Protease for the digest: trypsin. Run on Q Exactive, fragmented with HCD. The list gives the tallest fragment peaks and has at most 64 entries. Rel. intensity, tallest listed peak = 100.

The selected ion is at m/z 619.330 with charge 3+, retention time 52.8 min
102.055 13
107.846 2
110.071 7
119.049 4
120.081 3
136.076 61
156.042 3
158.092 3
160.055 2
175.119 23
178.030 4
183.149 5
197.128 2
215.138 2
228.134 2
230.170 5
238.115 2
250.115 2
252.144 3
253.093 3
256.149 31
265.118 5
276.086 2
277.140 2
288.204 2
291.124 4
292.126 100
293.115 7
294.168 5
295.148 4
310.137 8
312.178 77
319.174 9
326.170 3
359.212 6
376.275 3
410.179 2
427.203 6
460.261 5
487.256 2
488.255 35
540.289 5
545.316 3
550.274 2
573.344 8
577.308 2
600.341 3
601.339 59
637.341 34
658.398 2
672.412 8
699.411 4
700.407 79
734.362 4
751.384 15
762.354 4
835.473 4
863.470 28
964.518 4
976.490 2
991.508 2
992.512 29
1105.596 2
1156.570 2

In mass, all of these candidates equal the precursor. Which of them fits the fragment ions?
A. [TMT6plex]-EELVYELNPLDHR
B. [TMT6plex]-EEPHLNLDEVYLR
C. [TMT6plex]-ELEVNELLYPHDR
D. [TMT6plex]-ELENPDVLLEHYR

Which one? A, [TMT6plex]-EELVYELNPLDHR.

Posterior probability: 99%
Explained peaks: 102.06 (immonium E), 110.07 (immonium H), 136.08 (immonium Y), 158.09 (y1-NH3+), 175.12 (y1+), 228.13 (internal LN), 230.17 (whole tag), 253.09 (internal DH), 265.12 (internal YE-CO), 293.12 (internal YE), 294.17 (y2-H2O+), 295.15 (y2-NH3+), 312.18 (y2+), 319.17 (y5++), 326.17 (internal PLD), 359.21 (b1+), 410.18 (y3-NH3+), 427.20 (y3+), 460.26 (a2+), 488.26 (b2+), 540.29 (y4+), 573.34 (a3+), 601.34 (b3+), 637.34 (y5+), 672.41 (a4+), 700.41 (b4+), 734.36 (y6-NH3+), 751.38 (y6+), 835.47 (a5+), 863.47 (b5+), 964.52 (a6+), 976.49 (y8-NH3+), 992.51 (b6+), 1105.60 (b7+), 1156.57 (y9+)